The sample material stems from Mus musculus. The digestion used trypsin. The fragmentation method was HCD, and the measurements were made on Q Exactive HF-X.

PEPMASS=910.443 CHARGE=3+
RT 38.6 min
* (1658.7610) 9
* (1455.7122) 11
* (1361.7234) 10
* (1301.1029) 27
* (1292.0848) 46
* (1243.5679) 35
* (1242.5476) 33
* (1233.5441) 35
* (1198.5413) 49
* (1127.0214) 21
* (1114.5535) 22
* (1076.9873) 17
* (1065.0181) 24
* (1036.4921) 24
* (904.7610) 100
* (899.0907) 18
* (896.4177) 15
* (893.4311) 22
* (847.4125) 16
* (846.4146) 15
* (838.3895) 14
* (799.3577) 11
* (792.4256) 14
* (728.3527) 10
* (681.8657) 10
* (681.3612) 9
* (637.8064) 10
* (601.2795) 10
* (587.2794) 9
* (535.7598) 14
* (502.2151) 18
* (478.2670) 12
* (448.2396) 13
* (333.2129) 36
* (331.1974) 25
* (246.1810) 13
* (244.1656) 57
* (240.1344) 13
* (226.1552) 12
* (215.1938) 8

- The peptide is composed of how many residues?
  Number of residues: 24.

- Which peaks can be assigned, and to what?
  - 904.76: parent-NH3+++
- 244.17: y2
- 1292.08: b23++
- 1243.57: b22++
- 1301.10: y23++
- 331.20: y3
- 1036.49: y9
- 1065.02: y19++
- 1114.55: y20++
- 502.22: b4
- 1076.99: b19++
- 847.41: b15++
- 792.43: y7
- 240.13: b2-H2O
- 478.27: y4
- 226.16: y2-H2O
- 1455.71: b13
- 637.81: y11++
- 728.35: b13++
- 601.28: b5
- 587.28: y10++

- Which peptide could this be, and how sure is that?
  KEEDVGVERGNLETHEDSQVFSPK
Assignment confidence: 99%